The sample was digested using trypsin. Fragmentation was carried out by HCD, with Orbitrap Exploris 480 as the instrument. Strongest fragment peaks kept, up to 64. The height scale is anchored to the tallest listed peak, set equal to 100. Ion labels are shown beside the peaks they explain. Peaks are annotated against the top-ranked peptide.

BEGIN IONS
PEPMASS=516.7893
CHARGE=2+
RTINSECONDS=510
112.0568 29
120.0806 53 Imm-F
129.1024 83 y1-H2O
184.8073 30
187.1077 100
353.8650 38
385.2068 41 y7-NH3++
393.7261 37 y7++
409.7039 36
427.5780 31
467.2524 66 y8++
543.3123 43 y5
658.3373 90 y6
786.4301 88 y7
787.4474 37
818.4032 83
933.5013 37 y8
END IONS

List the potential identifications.
VFKDAPVEK, probability 99%